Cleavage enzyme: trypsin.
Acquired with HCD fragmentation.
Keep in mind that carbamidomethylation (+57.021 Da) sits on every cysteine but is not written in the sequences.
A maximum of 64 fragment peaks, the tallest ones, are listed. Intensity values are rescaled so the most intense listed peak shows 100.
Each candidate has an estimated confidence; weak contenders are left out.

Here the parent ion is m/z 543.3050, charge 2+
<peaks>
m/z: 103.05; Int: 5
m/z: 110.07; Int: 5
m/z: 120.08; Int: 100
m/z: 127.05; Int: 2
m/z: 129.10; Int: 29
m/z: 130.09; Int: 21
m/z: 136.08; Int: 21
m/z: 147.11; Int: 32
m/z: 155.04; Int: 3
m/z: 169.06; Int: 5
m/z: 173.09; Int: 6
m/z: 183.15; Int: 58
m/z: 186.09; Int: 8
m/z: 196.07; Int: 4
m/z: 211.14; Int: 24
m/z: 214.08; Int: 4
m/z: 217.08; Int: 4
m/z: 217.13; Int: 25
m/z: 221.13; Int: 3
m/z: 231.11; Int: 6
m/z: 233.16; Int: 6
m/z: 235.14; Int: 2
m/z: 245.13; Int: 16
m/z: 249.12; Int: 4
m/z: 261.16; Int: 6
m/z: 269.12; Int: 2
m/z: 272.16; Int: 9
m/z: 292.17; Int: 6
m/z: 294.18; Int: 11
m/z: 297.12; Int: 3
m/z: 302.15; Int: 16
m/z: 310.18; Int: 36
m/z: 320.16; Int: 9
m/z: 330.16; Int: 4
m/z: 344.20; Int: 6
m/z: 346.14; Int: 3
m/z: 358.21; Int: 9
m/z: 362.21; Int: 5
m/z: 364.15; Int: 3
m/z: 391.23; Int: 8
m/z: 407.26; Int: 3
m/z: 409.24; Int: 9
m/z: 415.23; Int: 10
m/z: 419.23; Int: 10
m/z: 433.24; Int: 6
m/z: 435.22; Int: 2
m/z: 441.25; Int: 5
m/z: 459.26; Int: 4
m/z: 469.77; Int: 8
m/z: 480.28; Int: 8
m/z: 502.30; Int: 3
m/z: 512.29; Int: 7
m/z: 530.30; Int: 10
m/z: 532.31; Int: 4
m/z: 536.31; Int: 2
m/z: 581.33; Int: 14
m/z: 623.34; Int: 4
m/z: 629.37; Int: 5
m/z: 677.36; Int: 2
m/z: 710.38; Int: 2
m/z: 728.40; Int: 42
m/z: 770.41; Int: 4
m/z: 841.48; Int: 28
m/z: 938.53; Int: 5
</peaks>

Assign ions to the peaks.
y1 +K = 147.11, y2 +Y = 310.18, y3 +V = 409.24, y4 +A = 480.28, y5 +T = 581.33, y6 +F = 728.40, y7 +L = 841.48, y8 +P = 938.53, y8++ = 469.77, b2 +FP = 245.13, b3 +L = 358.21, b6 +FTA = 677.36, y1-H2O = 129.10, y1-NH3 = 130.09, y2-H2O = 292.17, y3-H2O = 391.23, y6-H2O = 710.38, a2 = 217.13, int(TA) = 173.09, int(PL-CO) = 183.15, int(PL) = 211.14, int(FT-CO) = 221.13, int(FT-H2O) = 231.11, int(LF-CO) = 233.16, int(FT) = 249.12, int(LF) = 261.16, int(TAV) = 272.16, int(FTA-H2O) = 302.15, int(FTA) = 320.16, int(LFT-H2O) = 344.20, int(LFT) = 362.21, int(FTAV) = 419.23, int(LFTA) = 433.24, int(TAVY) = 435.22, int(PLFT) = 459.26, int(PLFTA) = 530.30, int(PLFTAV) = 629.37, immonium F = 120.08, immonium Y = 136.08

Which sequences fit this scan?
FPLFTAVYK [confident]

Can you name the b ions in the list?
b2, b3 and b6.

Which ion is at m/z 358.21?
m/z 358.21: b3, the first 3 residues (FPL), charge 1+.

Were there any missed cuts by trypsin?
The peptide contains none.